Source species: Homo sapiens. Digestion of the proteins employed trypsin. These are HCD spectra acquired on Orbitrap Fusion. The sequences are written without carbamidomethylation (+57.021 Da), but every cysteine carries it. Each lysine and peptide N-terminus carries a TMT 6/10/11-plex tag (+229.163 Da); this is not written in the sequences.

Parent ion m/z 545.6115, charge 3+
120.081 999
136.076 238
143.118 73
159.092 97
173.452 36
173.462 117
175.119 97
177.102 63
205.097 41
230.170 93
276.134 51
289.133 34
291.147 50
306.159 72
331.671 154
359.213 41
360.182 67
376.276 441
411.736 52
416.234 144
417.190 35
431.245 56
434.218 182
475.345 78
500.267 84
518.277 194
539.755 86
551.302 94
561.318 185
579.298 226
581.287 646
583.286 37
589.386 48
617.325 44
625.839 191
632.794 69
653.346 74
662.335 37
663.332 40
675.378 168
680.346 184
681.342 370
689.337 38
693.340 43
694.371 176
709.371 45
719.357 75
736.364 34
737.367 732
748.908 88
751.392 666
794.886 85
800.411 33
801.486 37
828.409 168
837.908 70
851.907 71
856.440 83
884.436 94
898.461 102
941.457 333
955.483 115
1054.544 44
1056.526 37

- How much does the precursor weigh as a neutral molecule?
  Neutral mass: 1633.813 Da; formula: (m/z − 1.00728) × 3.

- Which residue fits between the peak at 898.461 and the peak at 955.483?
  They sit 57.022 apart, and that matches glycine (G) (residue mass 57.021).

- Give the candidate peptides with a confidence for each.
  EGYTGFGLFQMR
ID confidence: very high

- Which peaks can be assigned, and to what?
  120.081: imm F; 737.367: b5; 751.392: y6; 581.287: y4; 941.457: b7; 136.076: imm Y; 579.298: b3; 680.346: b4; 434.218: y3; 694.371: y5; 416.234: b2; 955.483: y8; 898.461: y7; 175.119: y1; 551.302: a3; 884.436: b6; 230.170: intact tag; 856.440: a6; 719.357: b5-H2O; 306.159: y2; 177.102: int(GF-CO); 276.134: int(FQ); 291.147: y4++; 709.371: a5; 1054.544: b8; 205.097: int(GF); 359.213: b1; 662.335: b4-H2O; 1056.526: y9; 417.190: y3-NH3; 289.133: y2-NH3

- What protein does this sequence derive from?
  Lysozyme-like protein 4 (LYZL4, Q96KX0), residues 68 to 79.

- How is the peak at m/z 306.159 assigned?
  The peak at m/z 306.159 belongs to y2, i.e. the last 2 residues (MR), charge 1+.

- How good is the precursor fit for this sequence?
  Calculated m/z: 545.6115; error: +0.1 ppm.

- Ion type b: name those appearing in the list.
  b1, b2, b3, b4, b5, b6, b7 and b8.